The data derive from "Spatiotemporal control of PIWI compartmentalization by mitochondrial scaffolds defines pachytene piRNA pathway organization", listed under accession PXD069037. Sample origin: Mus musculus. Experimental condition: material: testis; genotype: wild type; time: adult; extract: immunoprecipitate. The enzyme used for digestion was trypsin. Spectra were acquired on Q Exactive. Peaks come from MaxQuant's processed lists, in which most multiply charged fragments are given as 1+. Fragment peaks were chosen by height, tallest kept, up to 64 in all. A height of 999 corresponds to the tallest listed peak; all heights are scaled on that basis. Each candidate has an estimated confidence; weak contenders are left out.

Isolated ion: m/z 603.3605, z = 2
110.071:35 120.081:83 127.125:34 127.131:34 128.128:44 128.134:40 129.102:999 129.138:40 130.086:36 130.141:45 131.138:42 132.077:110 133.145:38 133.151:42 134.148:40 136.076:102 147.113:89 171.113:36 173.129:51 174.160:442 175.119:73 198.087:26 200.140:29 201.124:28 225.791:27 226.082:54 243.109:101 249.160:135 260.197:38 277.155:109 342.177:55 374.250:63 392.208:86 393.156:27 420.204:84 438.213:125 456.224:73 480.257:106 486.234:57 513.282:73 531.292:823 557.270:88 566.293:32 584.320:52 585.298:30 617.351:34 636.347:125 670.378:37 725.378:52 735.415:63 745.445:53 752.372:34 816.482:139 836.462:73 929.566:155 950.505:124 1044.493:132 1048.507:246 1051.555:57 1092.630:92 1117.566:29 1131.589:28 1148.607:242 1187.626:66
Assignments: 129.102 (y1-H2O), 130.086 (y1-NH3), 136.076 (Imm-Y), 147.113 (y1), 249.160 (a2), 260.197 (y2), 277.155 (b2), 617.351 (y5), 745.445 (y6), 816.482 (y7), 929.566 (y8), 1092.630 (y9)
ID: IYIAKVEELK - fairly confident, 90%
Modified residues: none; Calculated monoisotopic mass: 1204.7067 Da; Matched intensity: 30%; Bonds covered: 7 of 9; Organism: Mus musculus; Observed mass: 1204.706 Da; Order not fixed by the main ion series: V6-E8